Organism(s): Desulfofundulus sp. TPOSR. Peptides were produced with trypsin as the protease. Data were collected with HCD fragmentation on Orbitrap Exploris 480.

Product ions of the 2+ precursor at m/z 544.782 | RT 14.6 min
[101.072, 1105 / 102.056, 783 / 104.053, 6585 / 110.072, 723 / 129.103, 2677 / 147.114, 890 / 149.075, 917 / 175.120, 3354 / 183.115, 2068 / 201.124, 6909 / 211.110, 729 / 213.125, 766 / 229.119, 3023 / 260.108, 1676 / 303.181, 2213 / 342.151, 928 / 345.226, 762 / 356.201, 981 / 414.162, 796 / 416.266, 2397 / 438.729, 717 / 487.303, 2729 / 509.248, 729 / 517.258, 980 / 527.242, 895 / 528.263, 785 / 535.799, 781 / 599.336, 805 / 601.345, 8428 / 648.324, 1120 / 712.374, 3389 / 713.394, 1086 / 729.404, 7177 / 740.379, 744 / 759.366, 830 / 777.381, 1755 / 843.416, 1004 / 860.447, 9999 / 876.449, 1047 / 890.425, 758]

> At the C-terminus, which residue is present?
R, arginine.

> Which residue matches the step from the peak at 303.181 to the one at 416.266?
Observed 113.085, residue mass 113.084, matched to leucine or isoleucine (L/I).

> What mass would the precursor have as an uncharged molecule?
1087.549 Da [(m/z − 1.00728) × 2].

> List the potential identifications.
EVMQNAIQR [secure, 99%]

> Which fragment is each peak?
imm(Q) 101.072
a1 102.056
imm(M) 104.053
y1 175.120
a2 201.124
b2-H2O 211.110
b2 229.119
int MQ 260.108
y2 303.181
b3-H2O 342.151
y3 416.266
y4 487.303
y5 601.345
y6-NH3 712.374
y6 729.404
y7-NH3 843.416
y7 860.447

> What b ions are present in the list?
b2.